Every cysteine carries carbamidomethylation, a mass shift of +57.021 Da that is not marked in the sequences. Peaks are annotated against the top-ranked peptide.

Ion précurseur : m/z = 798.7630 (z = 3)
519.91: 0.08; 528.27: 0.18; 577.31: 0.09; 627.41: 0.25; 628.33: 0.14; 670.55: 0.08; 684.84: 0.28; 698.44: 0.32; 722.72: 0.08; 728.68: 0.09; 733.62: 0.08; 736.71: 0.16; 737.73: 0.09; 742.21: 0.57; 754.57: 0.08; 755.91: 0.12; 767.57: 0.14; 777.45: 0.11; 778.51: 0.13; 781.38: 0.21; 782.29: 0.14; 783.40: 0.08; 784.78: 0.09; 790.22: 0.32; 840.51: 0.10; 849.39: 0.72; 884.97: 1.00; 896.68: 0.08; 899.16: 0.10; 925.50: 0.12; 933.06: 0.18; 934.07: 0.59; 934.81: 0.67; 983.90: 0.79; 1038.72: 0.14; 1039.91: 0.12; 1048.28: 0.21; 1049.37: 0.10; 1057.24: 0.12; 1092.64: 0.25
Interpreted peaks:
1038.72	y9
519.91	y9++
684.84	y12++ +LTD
742.21	y13++ +D
849.39	y15++ +VN(+0.98)
884.97	y16++ +A
934.07	y17++ +V
983.90	y18++ +V
1048.28	y19++ +E
528.27	b5
627.41	b6 +V
698.44	b7 +A
778.51	y7-NH3
Shortlist:
1. ADLEVVAVN(+0.98)DLTDN(+0.98)KTLAHLLK: about even, 55%
Observed mass: 2393.267 Da

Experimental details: Sample conditions: organism: Homo sapiens; material: ancient dental calculus; protein fraction: insoluble (GuHCl). Digestion was done with trypsin. Fragment masses are of low resolution, good to about 0.5 m/z.